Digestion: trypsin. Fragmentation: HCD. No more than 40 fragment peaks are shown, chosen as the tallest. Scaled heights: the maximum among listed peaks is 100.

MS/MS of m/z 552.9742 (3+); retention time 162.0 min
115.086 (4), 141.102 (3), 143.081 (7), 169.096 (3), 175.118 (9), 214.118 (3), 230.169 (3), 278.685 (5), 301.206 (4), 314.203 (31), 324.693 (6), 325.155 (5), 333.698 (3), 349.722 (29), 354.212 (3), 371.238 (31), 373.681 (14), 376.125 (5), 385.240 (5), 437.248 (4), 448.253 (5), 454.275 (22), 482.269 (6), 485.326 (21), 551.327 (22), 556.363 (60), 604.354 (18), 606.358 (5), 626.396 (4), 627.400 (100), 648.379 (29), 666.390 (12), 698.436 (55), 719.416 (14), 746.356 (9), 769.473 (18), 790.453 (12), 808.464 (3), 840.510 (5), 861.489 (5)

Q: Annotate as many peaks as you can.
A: y1 +R 175.118, y3 +PV 371.238, y5 2+ +PT(ph) 325.155, y6 +P 746.356, y6 2+ 373.681, b1 +(tmt)-A 301.206, b3 +AL 485.326, b4 +A 556.363, b5 +A 627.400, b6 +A 698.436, b7 +A 769.473, b8 +A 840.510, y3-NH3 354.212, y4-H3PO4 454.275, y5-H3PO4 551.327, y6-H3PO4 648.379, y6-H3PO4 2+ 324.693, y7-H3PO4 719.416, y8-H3PO4 790.453, y9-H3PO4 861.489, internal AA-CO 115.086, internal AP-CO 141.102, internal AA 143.081, internal AP 169.096, internal AAA 214.118, internal PPT(ph) 376.125, cleaved tag 230.169

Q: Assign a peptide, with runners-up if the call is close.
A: (tmt)-AALAAAAAAPPT(ph)PVR [0.99]

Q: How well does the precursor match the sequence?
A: Error in ppm: +2.7 (calculated m/z 552.9727).

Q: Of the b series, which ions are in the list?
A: b1, b3, b4, b5, b6, b7 and b8.

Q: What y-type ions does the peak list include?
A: y1, y3, y5 and y6.

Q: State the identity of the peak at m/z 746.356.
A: m/z: 746.356 | Ion: y6 | Description: the last 6 residues (PPTPVR), charge 1+